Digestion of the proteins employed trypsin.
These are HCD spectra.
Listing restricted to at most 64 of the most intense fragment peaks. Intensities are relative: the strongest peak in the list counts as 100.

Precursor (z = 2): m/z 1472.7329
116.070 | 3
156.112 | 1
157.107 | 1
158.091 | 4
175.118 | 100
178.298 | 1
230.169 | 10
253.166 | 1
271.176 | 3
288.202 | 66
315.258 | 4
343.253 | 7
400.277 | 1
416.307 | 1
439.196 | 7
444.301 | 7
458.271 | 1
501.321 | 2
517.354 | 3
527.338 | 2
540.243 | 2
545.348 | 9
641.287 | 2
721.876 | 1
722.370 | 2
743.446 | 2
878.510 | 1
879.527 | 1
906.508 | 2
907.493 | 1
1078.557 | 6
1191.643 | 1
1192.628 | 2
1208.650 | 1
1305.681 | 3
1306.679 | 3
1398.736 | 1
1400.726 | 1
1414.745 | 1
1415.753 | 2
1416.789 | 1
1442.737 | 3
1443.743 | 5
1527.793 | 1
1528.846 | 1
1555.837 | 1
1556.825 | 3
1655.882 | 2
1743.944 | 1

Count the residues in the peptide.
The peptide has 25 residues.

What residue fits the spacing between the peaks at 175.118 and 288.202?
With a residue mass of 113.084, leucine or isoleucine (L/I) matches the gap of 113.084.

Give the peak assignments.
y1 +R at 175.118, y2 +L at 288.202, y3 +C(triox) at 439.196, y4 +T at 540.243, y5 +T at 641.287, b1 +(tmt)-L at 343.253, b2 +T at 444.301, b3 +T at 545.348, b5 +PT at 743.446, b6 +Y at 906.508, b8 +GD at 1078.557, b9 +L at 1191.643, b10 +N at 1305.681, b11 +H at 1442.737, b12 +L at 1555.837, y1-18 at 157.107, y1-17 at 158.091, y2-17 at 271.176, b3-18 at 527.338, a1 at 315.258, a2 at 416.307, a3 at 517.354, a6 at 878.510, a11 at 1414.745, intact tag at 230.169, b10 iso1 at 1306.679, a11 iso1 at 1415.753, b11 iso1 at 1443.743

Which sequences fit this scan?
(tmt)-LTTPTYGDLNHLVSATM(ox)SGVTTC(triox)LR
Estimated probability: 90%

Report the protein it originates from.
Tubulin beta-4A chain (TUBB4A, P04350, Homo sapiens), residues 217 to 241 (not unique: other genes encoding it, 4).

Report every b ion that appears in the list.
b1, b2, b3, b5, b6, b8, b9, b10, b11 and b12.